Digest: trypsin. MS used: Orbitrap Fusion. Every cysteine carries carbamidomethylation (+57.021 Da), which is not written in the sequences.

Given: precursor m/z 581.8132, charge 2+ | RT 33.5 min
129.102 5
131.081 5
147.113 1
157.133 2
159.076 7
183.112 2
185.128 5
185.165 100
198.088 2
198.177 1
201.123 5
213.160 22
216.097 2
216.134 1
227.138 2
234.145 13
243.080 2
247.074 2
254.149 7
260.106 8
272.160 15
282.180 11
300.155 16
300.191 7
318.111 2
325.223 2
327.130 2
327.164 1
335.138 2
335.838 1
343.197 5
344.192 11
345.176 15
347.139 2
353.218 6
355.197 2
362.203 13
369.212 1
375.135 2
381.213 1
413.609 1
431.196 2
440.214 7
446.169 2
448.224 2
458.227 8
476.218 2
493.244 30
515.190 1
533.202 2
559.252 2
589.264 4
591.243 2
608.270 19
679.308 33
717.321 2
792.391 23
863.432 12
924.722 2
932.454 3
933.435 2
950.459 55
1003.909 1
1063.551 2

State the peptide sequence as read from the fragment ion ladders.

A precursor at m/z 581.8132 with charge 2+ means a neutral mass of 1161.612 Da.

The y series goes from the C-terminus, and its starting value is water plus a proton (19.018):
y1 147.113: +128.095 = K
y2 234.145: +87.032 = S
y3 362.203: +128.058 = Q
y4 493.244: +131.041 = M
y5 608.270: +115.026 = D
y6 679.308: +71.038 = A
y7 792.391: +113.083 = L/I
y8 863.432: +71.041 = A
y9 950.459: +87.027 = S
y10 1063.551: +113.092 = L/I
Subtract the last y ion from the whole peptide (MH+): 99.07 = V

In the b series, reading runs from the N-terminus and begins at a proton (1.007):
b2 213.160: +212.153 = a gap that may be L/I + V (this step gives no order)
b3 300.191: +87.031 = S

Spectrum assigned to VISALADMQSK (calc. 1161.606 Da). Telling L from I takes more than these masses.

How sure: 0.99
Explained peaks:
129.10,y1-18
131.08,int(SA-28)
147.11,y1
157.13,int(AL-28)
159.08,int(SA)
183.11,int(IS-18)
185.13,int(AL)
185.17,a2
198.09,int(QS-18)
201.12,int(IS)
213.16,b2
216.10,int(QS)
216.13,y2-18
234.15,y2
247.07,int(DM)
254.15,int(ISA-18)
260.11,int(MQ)
272.16,int(ISA)
282.18,b3-18
300.16,int(LAD)
300.19,b3
318.11,int(ADM)
343.20,int(SALA)
344.19,y3-18
345.18,y3-17
347.14,int(MQS)
353.22,b4-18
362.20,y3
375.14,int(DMQ)
431.20,int(LADM)
446.17,int(ADMQ)
476.22,y4-17
493.24,y4
591.24,y5-17
608.27,y5
679.31,y6
792.39,y7
863.43,y8
932.45,y9-18
933.44,y9-17
950.46,y9
1063.55,y10